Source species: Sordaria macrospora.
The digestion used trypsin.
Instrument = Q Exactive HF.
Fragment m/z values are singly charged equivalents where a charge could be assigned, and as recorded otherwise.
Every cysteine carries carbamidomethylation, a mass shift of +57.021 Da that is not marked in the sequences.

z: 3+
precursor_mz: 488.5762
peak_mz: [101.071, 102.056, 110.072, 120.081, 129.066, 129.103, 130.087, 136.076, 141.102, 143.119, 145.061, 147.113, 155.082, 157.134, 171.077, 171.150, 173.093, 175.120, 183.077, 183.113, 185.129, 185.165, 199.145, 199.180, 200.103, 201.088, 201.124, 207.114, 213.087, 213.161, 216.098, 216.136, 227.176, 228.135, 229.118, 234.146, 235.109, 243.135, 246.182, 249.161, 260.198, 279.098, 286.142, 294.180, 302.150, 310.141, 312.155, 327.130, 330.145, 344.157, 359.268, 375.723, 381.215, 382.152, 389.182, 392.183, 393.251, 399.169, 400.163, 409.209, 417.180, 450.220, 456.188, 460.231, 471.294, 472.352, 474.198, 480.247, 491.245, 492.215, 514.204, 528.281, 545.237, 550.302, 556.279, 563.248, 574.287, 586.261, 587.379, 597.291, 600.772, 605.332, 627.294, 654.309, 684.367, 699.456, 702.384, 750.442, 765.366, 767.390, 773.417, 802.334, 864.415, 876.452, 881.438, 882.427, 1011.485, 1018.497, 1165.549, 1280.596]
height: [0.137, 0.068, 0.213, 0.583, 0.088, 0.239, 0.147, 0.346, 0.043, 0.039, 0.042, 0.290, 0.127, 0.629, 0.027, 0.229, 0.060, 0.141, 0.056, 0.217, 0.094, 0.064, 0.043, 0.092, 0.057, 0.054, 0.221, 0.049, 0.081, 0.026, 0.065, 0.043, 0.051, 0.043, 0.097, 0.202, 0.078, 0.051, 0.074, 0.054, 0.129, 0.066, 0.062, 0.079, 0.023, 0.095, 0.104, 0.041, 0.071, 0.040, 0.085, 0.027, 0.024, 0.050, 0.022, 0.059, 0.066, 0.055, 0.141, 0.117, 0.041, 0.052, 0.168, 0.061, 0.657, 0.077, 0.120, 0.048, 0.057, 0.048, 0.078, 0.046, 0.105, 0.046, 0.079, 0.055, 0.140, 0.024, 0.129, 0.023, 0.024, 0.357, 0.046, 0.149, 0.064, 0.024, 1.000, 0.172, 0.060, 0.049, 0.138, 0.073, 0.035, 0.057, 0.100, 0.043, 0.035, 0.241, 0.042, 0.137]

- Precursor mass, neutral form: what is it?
  1462.707 Da. Working: subtract the proton mass 1.00728 from the m/z, then multiply by 3.

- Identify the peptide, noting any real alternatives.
  EAFSGAQAPPDVFK
Probability: 0.99

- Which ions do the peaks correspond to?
  101.07 imm. Q, 102.06 a1, 120.08 imm. F, 129.10 y1-H2O, 130.09 y1-NH3, 147.11 y1, 173.09 a2, 183.08 b2-H2O, 201.09 b2, 216.10 internal SGA, 294.18 y2, 310.14 internal PPD, 312.16 internal PDV, 330.15 b3-H2O, 344.16 internal SGAQ, 393.25 y3, 409.21 internal PPDV, 417.18 b4-H2O, 474.20 b5-H2O, 492.22 b5, 545.24 b6-H2O, 556.28 internal PPDVF, 563.25 b6, 605.33 y5, 684.37 y6-H2O, 702.38 y6, 773.42 y7

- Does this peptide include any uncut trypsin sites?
  Zero missed sites.

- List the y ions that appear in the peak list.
  y1, y2, y3, y5, y6 and y7.

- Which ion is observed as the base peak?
  That's y6 at m/z 702.384, in other words the last 6 residues (PPDVFK), charge 1+.